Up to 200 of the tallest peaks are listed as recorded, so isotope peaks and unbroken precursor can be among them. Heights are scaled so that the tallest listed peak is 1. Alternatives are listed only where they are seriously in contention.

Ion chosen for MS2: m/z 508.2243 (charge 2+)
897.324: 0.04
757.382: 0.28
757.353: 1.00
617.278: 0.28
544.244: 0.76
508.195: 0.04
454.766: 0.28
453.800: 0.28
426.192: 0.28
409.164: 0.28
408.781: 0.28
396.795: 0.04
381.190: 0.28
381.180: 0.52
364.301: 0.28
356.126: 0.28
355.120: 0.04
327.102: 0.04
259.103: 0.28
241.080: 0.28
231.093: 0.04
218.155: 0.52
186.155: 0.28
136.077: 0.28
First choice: EENVYM[Dioxidation]AK - very likely
Monoisotopic mass: 1014.4328 Da | Bond coverage: 4 of 7 | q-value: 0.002 | Residues whose order the peaks leave open: N3-V4, A7-K8
Ions assigned: 218.155 is y2, 381.180 is y3, 544.244 is y4, 757.353 is y6, 241.080 is b2-H2O, 355.120 is b3-H2O, 231.093 is a2, 327.102 is internal YM[Dioxidation], 136.077 is Y immonium

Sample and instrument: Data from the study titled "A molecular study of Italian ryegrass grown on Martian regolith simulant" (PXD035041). The sample was sourced from Lolium multiflorum. The sample: material: root. Digested with trypsin. These spectra were measured on TripleTOF 6600.